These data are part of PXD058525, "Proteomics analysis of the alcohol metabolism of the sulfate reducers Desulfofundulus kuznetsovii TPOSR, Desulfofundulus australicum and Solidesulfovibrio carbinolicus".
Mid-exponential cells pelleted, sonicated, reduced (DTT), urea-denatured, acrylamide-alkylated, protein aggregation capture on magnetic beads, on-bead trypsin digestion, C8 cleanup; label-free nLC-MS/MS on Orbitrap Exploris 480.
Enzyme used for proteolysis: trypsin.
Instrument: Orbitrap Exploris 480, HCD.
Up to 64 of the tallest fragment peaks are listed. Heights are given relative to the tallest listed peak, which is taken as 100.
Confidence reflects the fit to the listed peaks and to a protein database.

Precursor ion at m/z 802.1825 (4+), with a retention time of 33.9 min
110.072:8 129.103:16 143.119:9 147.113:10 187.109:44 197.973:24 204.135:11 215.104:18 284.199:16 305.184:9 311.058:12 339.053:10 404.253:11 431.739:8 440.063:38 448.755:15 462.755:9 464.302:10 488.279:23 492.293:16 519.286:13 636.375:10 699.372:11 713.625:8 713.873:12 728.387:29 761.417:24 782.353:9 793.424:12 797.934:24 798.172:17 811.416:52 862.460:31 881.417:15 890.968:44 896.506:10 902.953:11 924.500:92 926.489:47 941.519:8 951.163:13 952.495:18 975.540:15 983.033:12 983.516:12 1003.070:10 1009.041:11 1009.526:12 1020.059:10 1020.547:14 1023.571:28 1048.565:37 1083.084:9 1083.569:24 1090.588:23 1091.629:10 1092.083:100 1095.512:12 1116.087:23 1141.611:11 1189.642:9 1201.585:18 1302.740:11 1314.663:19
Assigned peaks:
| m/z | ion |
|---|---|
| 147.113 | y1 +K |
| 204.135 | y2 +G |
| 305.184 | y3 +T |
| 404.253 | y4 +V |
| 519.286 | y5 +D |
| 761.417 | y7 +NK |
| 862.460 | y8 +T |
| 431.739 | y8^2+ |
| 975.540 | y9 +L |
| 488.279 | y9^2+ |
| 1090.588 | y10 +D |
| 1189.642 | y11 +V |
| 1302.740 | y12 +L |
| 1020.059 | y19^2+ |
| 1048.565 | y20^2+ +G |
| 699.372 | y20^3+ |
| 1092.083 | y21^2+ +S |
| 728.387 | y21^3+ |
| 1141.611 | y22^2+ +V |
| 951.163 | y27^3+ |
| 284.199 | b3 +GLI |
| 492.293 | b5 +AH |
| 811.416 | b8 +GFD |
| 924.500 | b9 +L |
| 462.755 | b9^2+ |
| 1023.571 | b10 +V |
| 902.953 | b18^2+ |
| 952.495 | b19^2+ +V |
| 1009.041 | b20^2+ +L |
| 1116.087 | b22^2+ +VD |
| 1020.547 | b30^3+ |
| 129.103 | y1-H2O |
| 187.109 | y2-NH3 |
| 983.033 | y18-NH3^2+ |
| 1083.084 | y21-H2O^2+ |
| 1083.569 | y21-NH3^2+ |
| 143.119 | a2 |
| 464.302 | a5 |
| 896.506 | a9 |
| 797.934 | parent-NH3^4+ |
| 215.104 | int. VD |
| 110.072 | imm H |
Likeliest peptide: GLIAHGFDLVSGGTDNHLVLVDLTNKDVTGK
Assignment confidence: very strong
Cleavages seen: 20 of 30
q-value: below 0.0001
Precursor neutral mass: 3204.701 Da